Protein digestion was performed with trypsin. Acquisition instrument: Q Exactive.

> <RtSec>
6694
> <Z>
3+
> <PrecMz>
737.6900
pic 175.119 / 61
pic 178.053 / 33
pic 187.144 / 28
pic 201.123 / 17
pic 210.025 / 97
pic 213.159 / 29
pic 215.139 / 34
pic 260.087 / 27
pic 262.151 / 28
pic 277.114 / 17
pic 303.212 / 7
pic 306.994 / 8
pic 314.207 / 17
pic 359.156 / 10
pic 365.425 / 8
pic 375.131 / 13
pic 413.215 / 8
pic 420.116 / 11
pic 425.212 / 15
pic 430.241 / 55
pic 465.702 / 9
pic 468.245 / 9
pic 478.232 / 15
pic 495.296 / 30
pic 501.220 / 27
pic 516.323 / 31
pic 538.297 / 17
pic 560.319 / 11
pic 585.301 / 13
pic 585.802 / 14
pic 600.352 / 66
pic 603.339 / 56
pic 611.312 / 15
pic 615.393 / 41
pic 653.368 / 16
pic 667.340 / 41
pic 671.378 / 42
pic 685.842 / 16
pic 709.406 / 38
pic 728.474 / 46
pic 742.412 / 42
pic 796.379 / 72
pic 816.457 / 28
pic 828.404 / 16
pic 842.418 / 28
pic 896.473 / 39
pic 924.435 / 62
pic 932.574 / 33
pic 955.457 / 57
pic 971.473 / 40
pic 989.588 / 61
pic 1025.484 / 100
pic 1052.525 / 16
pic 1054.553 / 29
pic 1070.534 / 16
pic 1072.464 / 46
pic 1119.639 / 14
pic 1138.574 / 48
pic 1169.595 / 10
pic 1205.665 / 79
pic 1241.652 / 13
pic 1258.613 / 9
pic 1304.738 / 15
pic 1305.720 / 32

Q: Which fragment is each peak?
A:
m/z 175.119: y(1)
m/z 303.212: y(2)
m/z 516.323: y(4)
m/z 615.393: y(5)
m/z 728.474: y(6)
m/z 932.574: y(8)
m/z 989.588: y(9)
m/z 495.296: y(9)^2+
m/z 1205.665: y(11)
m/z 603.339: y(11)^2+
m/z 1304.738: y(12)
m/z 709.406: y(13)^2+
m/z 816.457: y(15)^2+
m/z 896.473: y(16)^2+
m/z 260.087: b(3)
m/z 420.116: b(4)
m/z 1025.484: y(18)-17^2+
m/z 375.131: internal C(+57.02)DV

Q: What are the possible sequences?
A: SGDC(+57.02)C(+57.02)DVLVSEGGFLVNVKR - high, 99%

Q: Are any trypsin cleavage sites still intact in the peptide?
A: 1, located after K19.

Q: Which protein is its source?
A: Alpha-carbonic anhydrase domain-containing protein (cah-4, Q21614), residues 80 to 99.

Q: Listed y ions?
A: y1, y2, y4, y5, y6, y8, y9, y11, y12, y13, y15 and y16.